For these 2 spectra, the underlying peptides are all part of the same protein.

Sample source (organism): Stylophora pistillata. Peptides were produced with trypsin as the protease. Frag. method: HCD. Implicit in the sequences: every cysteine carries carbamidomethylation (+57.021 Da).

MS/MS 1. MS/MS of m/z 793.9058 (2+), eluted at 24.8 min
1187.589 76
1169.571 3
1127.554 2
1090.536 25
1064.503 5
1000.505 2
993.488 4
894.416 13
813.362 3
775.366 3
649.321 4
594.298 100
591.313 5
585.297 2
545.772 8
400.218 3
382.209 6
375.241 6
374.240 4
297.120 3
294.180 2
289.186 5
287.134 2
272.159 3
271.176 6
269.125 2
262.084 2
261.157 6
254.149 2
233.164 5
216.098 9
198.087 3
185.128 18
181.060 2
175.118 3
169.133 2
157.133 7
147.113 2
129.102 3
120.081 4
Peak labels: 157.13: a(2) | 175.12: y(1) | 185.13: b(2) | 198.09: int. SQ-H2O | 216.10: int. SQ | 254.15: b(3)-H2O | 269.13: int. ASQ-H2O | 271.18: y(2)-NH3 | 272.16: b(3) | 287.13: int. ASQ | 294.18: int. PPV | 382.21: b(4)-H2O | 400.22: b(4) | 545.77: y(10)²⁺ | 585.30: y(11)-H2O²⁺ | 591.31: y(5) | 594.30: y(11)²⁺ | 649.32: y(12)-H2O²⁺ | 775.37: y(7)-H2O | 894.42: y(8) | 993.49: y(9) | 1090.54: y(10) | 1169.57: y(11)-H2O | 1187.59: y(11)
Potential peptides: {"LASQPPVTSDTDSIR": 0.99}

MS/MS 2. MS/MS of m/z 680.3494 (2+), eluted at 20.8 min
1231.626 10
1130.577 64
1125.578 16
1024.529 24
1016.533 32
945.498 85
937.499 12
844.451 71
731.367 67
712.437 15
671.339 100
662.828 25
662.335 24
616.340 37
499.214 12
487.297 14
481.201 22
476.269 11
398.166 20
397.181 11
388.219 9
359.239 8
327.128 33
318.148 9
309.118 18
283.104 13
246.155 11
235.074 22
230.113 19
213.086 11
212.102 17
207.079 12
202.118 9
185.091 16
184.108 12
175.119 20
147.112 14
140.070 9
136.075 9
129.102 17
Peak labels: 175.12: y(1) | 202.12: a(2) | 212.10: b(2)-H2O | 213.09: b(2)-NH3 | 230.11: b(2) | 246.16: y(2) | 327.13: b(3)-NH3 | 359.24: y(3) | 397.18: b(4)-H2O | 398.17: b(4)-NH3 | 487.30: y(4) | 499.21: b(5)-NH3 | 616.34: y(5) | 671.34: p-H2O²⁺ | 731.37: y(6) | 844.45: y(7) | 945.50: y(8) | 1016.53: y(9) | 1130.58: y(10) | 1231.63: y(11)
Potential peptides: {"QTNATLDEQLAR": 0.99}

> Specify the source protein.
Microtubule-actin cross-linking factor 1, isoforms 1/2/3/5 (MACF1, A0A2B4SNH0).